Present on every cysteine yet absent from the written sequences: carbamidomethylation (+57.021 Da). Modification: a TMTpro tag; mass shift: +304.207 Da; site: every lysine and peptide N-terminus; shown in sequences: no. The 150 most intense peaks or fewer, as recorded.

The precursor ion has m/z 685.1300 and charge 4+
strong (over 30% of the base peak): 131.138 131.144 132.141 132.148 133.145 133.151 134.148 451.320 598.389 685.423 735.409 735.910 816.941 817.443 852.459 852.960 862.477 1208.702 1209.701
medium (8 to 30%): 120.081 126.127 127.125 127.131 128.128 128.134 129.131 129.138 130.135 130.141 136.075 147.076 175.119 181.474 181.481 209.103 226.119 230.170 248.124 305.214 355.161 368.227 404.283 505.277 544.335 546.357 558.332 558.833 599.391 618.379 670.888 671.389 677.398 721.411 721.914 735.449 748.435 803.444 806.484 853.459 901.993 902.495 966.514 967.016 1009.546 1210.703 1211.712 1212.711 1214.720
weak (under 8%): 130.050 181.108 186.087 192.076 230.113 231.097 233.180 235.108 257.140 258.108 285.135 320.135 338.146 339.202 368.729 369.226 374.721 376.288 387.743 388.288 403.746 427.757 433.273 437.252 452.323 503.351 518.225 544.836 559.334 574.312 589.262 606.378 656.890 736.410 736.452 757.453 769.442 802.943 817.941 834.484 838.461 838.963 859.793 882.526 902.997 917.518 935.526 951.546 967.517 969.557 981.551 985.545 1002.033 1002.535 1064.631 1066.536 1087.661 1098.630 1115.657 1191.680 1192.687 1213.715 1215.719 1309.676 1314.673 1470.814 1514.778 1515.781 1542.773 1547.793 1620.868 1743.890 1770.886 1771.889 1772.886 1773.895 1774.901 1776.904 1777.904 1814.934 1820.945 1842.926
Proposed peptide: VVDRPMLPQEYAVEAHFK, confident
Molecular formula: C113[13C]14H199N27[15N]4O33S | Monoisotopic mass: 2736.4918 Da | Bond coverage: 15 of 17 | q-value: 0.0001 | From protein: ArfGAP with dual PH domains 1 (Adap1, E9PY16) | Protein positions: 354-371 | Taxon: Mus musculus | Neutral mass: 2736.491 Da | Order taken from the database: P5-L7
Peaks accounted for: imm(F) at 120.081, reporter ion at 126.127, reporter ion at 127.125, reporter ion at 127.131, reporter ion at 128.128, reporter ion at 128.134, reporter ion at 129.131, reporter ion at 129.138, reporter ion at 130.135, reporter ion at 130.141, reporter ion at 131.138, reporter ion at 131.144, reporter ion at 132.141, reporter ion at 132.148, reporter ion at 133.145, reporter ion at 133.151, reporter ion at 134.148, imm(Y) at 136.075, AH-CO internal at 181.108, AH internal at 209.103, PQ internal at 226.119, QE-CO internal at 230.113, YA internal at 235.108, HF-CO internal at 257.140, QE internal at 258.108, HF internal at 285.135, intact tag at 305.214, EAH-H2O internal at 320.135, EAH internal at 338.146, LPQ internal at 339.202, PQE internal at 355.161, y3(2+) at 368.227, y3(2+) M+1 at 368.729, a1 at 376.288, b4(2+) at 387.743, y4(2+) at 403.746, b1 at 404.283, b5-NH3(2+) at 427.757, y1 at 451.320, y1 M+1 at 452.323, b2 at 503.351, PQEY internal at 518.225, b7(2+) at 558.332, b7(2+) M+1 at 558.833, b7(2+) M+2 at 559.334, PQEYA internal at 589.262, y2 at 598.389, y2 M+1 at 599.391, b3 at 618.379, b9(2+) at 670.888, b9(2+) M+1 at 671.389, b10(2+) at 735.409, y3 at 735.449, b10(2+) M+1 at 735.910, b10(2+) M+2 at 736.410, y3 M+1 at 736.452, b4-NH3 at 757.453, y4 at 806.484, b11(2+) at 816.941, b11(2+) M+1 at 817.443, b11(2+) M+2 at 817.941, b12(2+) at 852.459, b12(2+) M+1 at 852.960, b12(2+) M+2 at 853.459, b13(2+) at 901.993, b13(2+) M+1 at 902.495, b13(2+) M+2 at 902.997, y5-H2O at 917.518, y5 at 935.526, b14(2+) at 966.514, b14(2+) M+1 at 967.016, b14(2+) M+2 at 967.517, b6-NH3 at 985.545, b15(2+) at 1002.033, b15(2+) M+1 at 1002.535, a7 at 1087.661, b7-NH3 at 1098.630, b7 at 1115.657, b8 at 1212.711, b8 M+1 at 1213.715

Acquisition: The study's record names Homo sapiens and Mus musculus. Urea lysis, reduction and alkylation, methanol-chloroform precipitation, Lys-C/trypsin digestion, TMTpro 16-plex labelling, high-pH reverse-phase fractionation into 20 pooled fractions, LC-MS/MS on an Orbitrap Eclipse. Experimental condition: run type: fraction series; material: hippocampus; tmt channels: wild type and Crbn knockout mice (4 each); fraction: 14. Digestion: trypsin. Instrument: Orbitrap Eclipse; fragmentation: HCD.